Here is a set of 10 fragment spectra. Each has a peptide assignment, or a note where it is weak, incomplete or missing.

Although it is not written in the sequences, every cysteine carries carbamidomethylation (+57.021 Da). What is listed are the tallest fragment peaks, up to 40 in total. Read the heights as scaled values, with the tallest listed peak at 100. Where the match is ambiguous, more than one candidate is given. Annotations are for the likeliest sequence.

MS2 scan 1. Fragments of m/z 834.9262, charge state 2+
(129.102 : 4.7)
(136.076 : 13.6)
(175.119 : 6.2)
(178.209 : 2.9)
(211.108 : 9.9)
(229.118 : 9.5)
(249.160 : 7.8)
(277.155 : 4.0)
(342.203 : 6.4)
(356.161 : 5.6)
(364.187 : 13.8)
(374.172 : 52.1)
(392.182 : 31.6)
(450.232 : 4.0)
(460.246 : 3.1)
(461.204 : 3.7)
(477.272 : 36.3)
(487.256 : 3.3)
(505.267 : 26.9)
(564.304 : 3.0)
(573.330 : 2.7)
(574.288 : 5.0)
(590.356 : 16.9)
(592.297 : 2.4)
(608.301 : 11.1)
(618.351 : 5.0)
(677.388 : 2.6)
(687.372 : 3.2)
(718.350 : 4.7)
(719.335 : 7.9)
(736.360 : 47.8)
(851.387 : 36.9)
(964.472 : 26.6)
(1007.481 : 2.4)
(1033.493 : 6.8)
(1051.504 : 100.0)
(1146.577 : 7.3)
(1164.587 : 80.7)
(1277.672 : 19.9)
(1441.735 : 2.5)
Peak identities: -
Best hit: unknown

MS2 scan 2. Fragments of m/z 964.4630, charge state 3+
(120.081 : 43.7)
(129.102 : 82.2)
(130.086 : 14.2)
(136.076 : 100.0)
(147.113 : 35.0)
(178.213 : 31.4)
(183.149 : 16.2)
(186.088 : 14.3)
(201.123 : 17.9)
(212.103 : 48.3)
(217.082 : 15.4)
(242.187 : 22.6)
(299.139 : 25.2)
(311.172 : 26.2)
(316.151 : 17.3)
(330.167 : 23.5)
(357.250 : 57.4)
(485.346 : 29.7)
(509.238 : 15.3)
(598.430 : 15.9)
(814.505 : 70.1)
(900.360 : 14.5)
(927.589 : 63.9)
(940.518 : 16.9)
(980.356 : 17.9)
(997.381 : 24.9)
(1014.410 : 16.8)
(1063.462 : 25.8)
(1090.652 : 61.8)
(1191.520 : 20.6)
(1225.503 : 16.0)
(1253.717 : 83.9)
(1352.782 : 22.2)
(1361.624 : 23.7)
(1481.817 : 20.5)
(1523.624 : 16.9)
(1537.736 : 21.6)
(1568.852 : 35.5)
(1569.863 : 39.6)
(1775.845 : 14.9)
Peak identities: -
Best hit: unknown

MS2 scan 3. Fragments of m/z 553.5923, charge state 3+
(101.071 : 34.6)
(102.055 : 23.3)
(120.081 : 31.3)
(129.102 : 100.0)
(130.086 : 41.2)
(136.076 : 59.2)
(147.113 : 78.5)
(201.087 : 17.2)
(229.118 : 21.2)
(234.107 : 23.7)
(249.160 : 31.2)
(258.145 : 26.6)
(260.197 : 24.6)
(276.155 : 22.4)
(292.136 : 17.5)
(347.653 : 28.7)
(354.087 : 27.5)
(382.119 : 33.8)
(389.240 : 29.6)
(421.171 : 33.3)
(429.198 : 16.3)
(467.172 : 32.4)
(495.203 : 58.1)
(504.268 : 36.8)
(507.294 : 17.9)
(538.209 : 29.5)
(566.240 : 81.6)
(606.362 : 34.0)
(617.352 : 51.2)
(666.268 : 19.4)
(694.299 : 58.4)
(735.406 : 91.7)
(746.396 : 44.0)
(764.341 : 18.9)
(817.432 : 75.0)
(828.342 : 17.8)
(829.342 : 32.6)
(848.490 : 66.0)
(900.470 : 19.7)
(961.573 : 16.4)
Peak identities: -
Best hit: not identified

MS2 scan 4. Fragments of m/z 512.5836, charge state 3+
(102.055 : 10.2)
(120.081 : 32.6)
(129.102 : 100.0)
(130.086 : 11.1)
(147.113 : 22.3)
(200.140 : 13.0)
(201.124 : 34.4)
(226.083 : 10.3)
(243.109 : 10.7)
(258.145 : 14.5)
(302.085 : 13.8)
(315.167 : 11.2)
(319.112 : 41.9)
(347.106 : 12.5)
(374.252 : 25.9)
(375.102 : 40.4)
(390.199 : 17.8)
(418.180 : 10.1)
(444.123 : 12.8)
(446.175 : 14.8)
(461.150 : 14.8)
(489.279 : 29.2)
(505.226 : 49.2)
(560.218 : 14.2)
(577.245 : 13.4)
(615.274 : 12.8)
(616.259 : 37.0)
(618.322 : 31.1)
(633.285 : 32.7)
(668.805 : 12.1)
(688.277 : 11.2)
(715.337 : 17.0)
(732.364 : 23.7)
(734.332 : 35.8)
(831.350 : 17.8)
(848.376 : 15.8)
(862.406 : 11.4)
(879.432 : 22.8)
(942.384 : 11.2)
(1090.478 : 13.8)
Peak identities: -
Best hit: no reliable match

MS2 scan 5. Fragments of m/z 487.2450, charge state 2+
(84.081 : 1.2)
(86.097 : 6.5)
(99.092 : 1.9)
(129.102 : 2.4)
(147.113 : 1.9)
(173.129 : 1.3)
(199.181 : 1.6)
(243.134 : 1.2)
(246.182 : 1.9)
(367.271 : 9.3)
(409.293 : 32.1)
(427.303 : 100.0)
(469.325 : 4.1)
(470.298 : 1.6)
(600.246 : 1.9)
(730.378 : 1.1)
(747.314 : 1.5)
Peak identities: -
Best hit: no confident match

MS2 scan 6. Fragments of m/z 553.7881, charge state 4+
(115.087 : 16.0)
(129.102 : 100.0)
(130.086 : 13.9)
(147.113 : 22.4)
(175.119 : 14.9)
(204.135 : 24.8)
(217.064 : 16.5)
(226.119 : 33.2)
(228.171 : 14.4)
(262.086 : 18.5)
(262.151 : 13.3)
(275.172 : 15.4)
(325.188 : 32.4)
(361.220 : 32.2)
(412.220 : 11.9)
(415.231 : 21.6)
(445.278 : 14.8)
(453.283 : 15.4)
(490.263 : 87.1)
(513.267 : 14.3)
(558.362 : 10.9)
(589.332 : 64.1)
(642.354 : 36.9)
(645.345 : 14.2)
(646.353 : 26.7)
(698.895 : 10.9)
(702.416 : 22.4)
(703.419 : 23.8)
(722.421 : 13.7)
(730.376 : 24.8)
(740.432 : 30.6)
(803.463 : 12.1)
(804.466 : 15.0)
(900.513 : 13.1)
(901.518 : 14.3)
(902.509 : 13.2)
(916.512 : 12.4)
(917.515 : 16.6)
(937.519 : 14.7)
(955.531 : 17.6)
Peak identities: -
Best hit: unassigned

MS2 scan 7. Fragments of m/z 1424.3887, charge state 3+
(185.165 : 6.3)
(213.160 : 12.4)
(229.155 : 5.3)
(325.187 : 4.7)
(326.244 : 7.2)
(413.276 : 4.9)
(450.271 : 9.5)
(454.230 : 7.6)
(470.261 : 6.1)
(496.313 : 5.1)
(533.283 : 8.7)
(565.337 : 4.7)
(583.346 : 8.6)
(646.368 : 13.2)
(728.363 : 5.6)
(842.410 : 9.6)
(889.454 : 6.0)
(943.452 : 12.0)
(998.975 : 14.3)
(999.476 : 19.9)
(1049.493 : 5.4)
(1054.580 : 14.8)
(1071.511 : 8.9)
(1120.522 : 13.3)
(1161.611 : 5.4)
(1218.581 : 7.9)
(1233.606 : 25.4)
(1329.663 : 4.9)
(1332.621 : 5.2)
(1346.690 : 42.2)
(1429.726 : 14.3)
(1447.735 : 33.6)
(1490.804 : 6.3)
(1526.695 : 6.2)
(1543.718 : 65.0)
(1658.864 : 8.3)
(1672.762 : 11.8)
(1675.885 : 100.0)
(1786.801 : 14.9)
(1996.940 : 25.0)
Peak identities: -
Best hit: no confident match

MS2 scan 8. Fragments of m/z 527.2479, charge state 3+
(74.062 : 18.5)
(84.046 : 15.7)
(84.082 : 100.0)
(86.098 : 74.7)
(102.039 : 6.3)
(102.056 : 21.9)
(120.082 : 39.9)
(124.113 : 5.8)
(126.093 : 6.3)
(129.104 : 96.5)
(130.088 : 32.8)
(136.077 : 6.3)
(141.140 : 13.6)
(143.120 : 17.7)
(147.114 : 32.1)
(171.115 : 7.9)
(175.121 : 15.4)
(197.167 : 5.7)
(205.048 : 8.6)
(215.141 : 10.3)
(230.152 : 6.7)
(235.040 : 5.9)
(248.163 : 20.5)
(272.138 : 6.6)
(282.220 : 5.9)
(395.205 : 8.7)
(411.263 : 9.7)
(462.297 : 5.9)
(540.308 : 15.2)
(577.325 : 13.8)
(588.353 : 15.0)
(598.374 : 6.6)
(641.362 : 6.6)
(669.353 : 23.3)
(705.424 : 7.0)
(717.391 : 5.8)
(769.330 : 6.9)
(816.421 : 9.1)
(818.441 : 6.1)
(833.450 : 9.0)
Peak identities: -
Best hit: unidentified

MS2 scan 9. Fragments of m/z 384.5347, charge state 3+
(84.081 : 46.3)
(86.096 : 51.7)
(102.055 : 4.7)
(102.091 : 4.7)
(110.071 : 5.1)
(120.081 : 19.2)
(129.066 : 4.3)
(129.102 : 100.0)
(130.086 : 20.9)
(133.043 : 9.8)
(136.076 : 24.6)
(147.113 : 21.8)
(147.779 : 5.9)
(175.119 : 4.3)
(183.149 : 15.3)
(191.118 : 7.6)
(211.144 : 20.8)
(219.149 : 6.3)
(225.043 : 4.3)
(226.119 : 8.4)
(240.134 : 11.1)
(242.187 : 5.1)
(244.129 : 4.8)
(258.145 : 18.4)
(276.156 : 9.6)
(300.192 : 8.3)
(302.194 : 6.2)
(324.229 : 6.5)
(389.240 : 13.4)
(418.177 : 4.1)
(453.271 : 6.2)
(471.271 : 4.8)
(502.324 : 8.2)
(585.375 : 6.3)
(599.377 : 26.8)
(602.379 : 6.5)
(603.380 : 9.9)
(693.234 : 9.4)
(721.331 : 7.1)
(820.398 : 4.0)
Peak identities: -
Best hit: unassigned

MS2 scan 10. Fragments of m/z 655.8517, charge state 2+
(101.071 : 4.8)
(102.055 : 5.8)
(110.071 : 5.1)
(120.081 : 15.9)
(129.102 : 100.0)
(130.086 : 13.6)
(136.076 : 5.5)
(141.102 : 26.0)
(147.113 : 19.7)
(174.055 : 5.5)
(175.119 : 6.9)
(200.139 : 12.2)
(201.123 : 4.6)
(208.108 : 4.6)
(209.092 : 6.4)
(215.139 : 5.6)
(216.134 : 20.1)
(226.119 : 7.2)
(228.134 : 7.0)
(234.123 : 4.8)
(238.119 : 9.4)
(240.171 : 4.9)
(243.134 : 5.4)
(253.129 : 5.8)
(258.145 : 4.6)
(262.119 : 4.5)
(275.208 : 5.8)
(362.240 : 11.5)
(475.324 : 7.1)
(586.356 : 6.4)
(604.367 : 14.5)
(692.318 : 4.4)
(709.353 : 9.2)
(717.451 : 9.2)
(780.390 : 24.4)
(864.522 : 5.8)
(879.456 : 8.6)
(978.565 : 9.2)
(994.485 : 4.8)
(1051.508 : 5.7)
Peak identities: -
Best hit: unassigned

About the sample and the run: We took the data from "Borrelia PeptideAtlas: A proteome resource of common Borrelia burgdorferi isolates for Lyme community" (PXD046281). The sample was sourced from Borreliella burgdorferi.